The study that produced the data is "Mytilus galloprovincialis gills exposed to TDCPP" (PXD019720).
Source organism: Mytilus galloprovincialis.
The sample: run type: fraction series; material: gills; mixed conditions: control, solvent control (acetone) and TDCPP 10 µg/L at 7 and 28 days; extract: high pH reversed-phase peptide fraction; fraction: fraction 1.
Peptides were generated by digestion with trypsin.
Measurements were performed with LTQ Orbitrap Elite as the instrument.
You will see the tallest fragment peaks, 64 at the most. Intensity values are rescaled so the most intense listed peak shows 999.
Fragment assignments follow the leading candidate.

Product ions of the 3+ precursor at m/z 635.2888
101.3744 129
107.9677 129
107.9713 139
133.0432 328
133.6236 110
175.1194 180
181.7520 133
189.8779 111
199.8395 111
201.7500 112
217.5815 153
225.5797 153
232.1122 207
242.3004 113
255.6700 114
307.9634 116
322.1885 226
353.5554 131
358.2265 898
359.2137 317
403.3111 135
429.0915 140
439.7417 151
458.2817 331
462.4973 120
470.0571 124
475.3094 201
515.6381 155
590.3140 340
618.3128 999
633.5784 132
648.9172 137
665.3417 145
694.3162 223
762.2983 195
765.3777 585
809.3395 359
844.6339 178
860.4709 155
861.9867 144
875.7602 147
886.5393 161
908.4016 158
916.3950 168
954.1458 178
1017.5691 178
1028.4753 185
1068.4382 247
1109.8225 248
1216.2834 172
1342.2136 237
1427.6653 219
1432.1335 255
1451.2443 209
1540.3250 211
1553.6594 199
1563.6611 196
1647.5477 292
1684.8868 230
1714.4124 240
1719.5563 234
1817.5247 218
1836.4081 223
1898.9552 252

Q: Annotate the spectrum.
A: 133.0432 is imm. C(cam); 175.1194 is y1+; 322.1885 is y2+; 359.2137 is b1+; 458.2817 is b2+; 590.3140 is a3+; 618.3128 is b3+; 694.3162 is y5+; 765.3777 is b4+; 809.3395 is y6+; 908.4016 is y7+; 1068.4382 is y8+

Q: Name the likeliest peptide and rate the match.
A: [TMT6plex]-EVC[Carbamidomethyl]FAC[Carbamidomethyl]VDNEEFR (prob. 99%)

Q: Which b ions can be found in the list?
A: b1, b2, b3 and b4.